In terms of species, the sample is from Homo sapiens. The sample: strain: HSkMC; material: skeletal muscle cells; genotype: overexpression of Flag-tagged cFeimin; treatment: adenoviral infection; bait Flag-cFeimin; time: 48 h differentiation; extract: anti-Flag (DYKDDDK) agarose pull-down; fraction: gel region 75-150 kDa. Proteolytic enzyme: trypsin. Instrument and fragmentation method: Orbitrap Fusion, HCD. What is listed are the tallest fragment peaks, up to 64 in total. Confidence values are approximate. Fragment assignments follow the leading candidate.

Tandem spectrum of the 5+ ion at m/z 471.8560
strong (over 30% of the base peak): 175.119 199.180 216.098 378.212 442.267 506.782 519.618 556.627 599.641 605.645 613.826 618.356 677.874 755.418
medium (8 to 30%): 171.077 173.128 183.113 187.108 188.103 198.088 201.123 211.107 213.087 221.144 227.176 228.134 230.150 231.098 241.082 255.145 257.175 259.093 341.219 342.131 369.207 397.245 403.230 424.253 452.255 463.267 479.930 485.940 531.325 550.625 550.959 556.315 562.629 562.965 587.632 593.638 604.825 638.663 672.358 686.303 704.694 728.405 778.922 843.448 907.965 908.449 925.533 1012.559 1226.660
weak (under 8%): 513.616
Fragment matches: 175.119 -> y1 +R | 403.230 -> y3 +LD | 531.325 -> y4 +K | 618.356 -> y5 +S | 755.418 -> y6 +H | 378.212 -> y6^2 | 925.533 -> y8 +GL | 463.267 -> y8^2 | 1012.559 -> y9 +S | 506.782 -> y9^2 | 556.315 -> y10^2 +V | 1226.660 -> y11 +D | 613.826 -> y11^2 | 677.874 -> y12^2 +K | 452.255 -> y12^3 | 728.405 -> y13^2 +T | 485.940 -> y13^3 | 778.922 -> y14^2 +T | 519.618 -> y14^3 | 843.448 -> y15^2 +E | 562.629 -> y15^3 | 907.965 -> y16^2 +E | 605.645 -> y16^3 | 638.663 -> y17^3 +V | 227.176 -> b2 +LL | 341.219 -> b3 +N | 442.267 -> b4 +T | 672.358 -> b12^2 | 369.207 -> y6-H2O^2 | 604.825 -> y11-H2O^2 | 424.253 -> b4-H2O | 199.180 -> a2 | 173.128 -> int. TV-CO | 183.113 -> int. TV-H2O | 187.108 -> int. VS | 188.103 -> int. NT-CO | 198.088 -> int. NT-H2O | 201.123 -> int. TV | 213.087 -> int. ET-H2O | 216.098 -> int. NT | 228.134 -> int. LN | 230.150 -> int. TK | 231.098 -> int. ET | 241.082 -> int. EE-H2O | 259.093 -> int. EE | 562.965 -> y15^3 13C
Call: LLNTVEETTKDVSGLHSKLDR
Confidence: 99%
Not ruled out: none found
PTMs: none
Theoretical neutral mass: 2354.2442 Da
Share of listed intensity explained: 78%
Bond coverage: 17 of 20
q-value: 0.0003
Order taken from the database: G14-L15, L19-D20